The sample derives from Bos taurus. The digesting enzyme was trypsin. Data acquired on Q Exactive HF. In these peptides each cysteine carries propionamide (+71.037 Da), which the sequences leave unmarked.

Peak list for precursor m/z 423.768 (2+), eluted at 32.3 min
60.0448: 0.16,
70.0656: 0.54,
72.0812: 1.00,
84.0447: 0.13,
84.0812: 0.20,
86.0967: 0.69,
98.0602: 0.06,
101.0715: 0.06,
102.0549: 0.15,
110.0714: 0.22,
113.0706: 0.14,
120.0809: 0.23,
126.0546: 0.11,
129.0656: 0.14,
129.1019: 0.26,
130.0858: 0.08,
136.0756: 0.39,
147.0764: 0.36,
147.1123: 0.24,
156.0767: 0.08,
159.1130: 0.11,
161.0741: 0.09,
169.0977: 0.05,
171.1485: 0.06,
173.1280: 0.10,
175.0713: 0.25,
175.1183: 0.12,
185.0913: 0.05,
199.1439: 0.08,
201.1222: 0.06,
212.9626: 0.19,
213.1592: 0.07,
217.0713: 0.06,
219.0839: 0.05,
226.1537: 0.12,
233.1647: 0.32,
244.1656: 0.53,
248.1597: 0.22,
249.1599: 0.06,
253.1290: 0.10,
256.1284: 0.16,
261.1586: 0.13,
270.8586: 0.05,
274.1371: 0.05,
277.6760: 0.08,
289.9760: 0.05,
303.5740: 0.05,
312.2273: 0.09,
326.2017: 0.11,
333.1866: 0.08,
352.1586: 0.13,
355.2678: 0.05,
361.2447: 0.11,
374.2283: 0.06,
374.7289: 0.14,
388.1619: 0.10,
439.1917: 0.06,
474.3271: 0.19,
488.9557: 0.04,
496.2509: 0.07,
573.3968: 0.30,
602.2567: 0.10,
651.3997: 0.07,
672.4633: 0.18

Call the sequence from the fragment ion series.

The precursor at m/z 423.768, charge 2+, has a neutral mass of 845.521 Da.

With water plus a proton (19.018) as the starting point, the y ladder from the C-terminus reads:
y1 147.1123: +128.0945 = K
y2 248.1597: +101.0474 = T
y3 361.2447: +113.0850 = L/I
y4 474.3271: +113.0824 = L/I
y5 573.3968: +99.0697 = V
y6 672.4633: +99.0665 = V
Last y -> MH+ (whole peptide): 174.07 = perhaps C(+71.04), or S + S

From the N-terminus, the b series, with one proton (1.007) as its origin:
b? 175.0713: +174.0640 = perhaps C(+71.04), or S + S
b? 274.1371: +99.0658 = V

Putting the steps together: (174.0640 Da)VVLLTK. This is not a full sequence. Read L as L or I.

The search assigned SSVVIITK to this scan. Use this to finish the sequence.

174.0640: SS, 174.064 by calculation
The whole peptide comes to 845.522 Da, against 845.521 measured.

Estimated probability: 99%
Peak identities: 60.0448 = a1+ | 72.0812 = immonium V | 84.0812 = immonium K-NH3 | 86.0967 = immonium L/I | 129.1019 = y1-H2O+ | 130.0858 = y1-NH3+ | 147.0764 = a2+ | 147.1123 = y1+ | 175.0713 = b2+ | 248.1597 = y2+ | 256.1284 = b3-H2O+ | 274.1371 = b3+ | 312.2273 = internal-VVI | 361.2447 = y3+ | 474.3271 = y4+ | 573.3968 = y5+ | 672.4633 = y6+